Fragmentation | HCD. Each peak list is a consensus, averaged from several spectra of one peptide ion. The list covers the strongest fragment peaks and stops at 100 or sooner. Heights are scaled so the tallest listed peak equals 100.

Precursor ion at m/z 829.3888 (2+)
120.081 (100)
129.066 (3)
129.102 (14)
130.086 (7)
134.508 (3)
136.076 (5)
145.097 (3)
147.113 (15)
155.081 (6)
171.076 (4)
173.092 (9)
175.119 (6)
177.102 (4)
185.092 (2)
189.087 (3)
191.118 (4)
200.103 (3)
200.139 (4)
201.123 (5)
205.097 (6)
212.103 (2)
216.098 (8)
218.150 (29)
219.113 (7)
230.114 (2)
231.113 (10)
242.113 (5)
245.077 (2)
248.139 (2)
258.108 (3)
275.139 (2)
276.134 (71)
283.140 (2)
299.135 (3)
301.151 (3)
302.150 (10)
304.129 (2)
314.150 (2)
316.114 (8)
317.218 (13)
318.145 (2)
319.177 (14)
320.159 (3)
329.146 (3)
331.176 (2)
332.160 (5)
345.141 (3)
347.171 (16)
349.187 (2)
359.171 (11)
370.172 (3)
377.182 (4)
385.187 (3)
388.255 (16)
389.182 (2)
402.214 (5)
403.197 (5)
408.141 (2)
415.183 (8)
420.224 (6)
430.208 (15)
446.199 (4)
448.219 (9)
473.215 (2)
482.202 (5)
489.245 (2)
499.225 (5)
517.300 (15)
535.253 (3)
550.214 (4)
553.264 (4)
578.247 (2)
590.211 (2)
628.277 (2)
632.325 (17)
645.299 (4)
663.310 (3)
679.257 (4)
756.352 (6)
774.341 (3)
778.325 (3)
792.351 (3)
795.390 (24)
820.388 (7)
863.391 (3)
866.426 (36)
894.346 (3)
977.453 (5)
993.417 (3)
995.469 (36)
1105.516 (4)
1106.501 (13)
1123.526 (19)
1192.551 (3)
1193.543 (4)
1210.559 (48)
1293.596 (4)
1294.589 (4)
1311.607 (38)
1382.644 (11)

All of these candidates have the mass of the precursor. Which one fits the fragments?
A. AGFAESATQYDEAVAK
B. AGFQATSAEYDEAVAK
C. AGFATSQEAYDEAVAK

The answer is C.

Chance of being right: 99%
Peaks accounted for: 120.08 immonium F, 276.13 b3, 1210.56 y11, 1311.61 y12, 995.47 y9, 866.43 y8, 218.15 y2, 795.39 y7, 1123.53 y10, 632.33 y6, 347.17 b4, 388.26 y4, 147.11 y1, 517.30 y5, 430.21 b5-18, 319.18 a4, 129.10 y1-18, 1106.50 y10-17, 317.22 y3, 1382.64 y13, 302.15 internal FAT-18, 448.22 b5, 173.09 internal AT, 415.18 internal DEAV, 316.11 internal DEA, 216.10 internal SQ, 219.11 internal FA, 130.09 y1-17, 820.39 p-18^2, 205.10 internal GF, 420.22 a5, 756.35 y14-18^2, 155.08 internal AT-18, 136.08 immonium Y, 977.45 y9-18, 201.12 y2-17, 377.18 internal GFAT, 191.12 internal FA-28, 645.30 b7-18, 200.14 y2-18, 553.26 y10-18^2, 1294.59 y12-17, 177.10 internal GF-28, 171.08 internal TS-18, 1193.54 y11-17, 1293.60 y12-18, 1105.52 y10-18, 1192.55 y11-18, 320.16 internal FAT, 345.14 internal SQE, 792.35 b8, 535.25 b6, 774.34 b8-18, 258.11 internal QE, 145.10 internal AT-28, 329.15 internal QEA, 663.31 b7, 129.07 b2, 189.09 internal TS, 863.39 b9, 245.08 internal DE, 248.14 a3, 230.11 internal QE-28, 408.14 internal YDE